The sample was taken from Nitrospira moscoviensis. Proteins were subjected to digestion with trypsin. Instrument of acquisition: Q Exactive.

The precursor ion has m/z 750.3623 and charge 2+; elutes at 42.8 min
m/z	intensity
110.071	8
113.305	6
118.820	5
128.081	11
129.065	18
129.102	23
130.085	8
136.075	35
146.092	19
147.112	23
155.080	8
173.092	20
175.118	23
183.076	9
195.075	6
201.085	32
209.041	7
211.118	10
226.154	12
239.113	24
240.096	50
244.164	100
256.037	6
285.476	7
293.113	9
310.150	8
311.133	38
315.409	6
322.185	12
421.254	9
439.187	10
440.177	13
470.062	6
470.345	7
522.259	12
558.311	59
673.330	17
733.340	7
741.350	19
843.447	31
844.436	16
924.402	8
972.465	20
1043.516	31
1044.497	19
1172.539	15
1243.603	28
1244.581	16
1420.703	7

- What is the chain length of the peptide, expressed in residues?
  13 residues.

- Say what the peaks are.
  175.118: y1 +R
322.185: y2 +F
421.254: y3 +V
558.311: y4 +H
673.330: y5 +D
843.447: y7 +GL
972.465: y8 +E
1043.516: y9 +A
522.259: y9^2+
1172.539: y10 +E
1243.603: y11 +A
239.113: b2-H2O
240.096: b2-NH3
310.150: b3-H2O
311.133: b3-NH3
439.187: b4-H2O
440.177: b4-NH3
924.402: b9-H2O
741.350: precursor-H2O^2+
173.092: int(AE-CO)
183.076: int(AE-H2O)
201.085: int(AE)
110.071: immonium H

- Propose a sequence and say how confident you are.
  QQAEAEGLDHVFR 0.99

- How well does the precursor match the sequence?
  The calculated m/z is 750.3655, so the error is -4.3 ppm.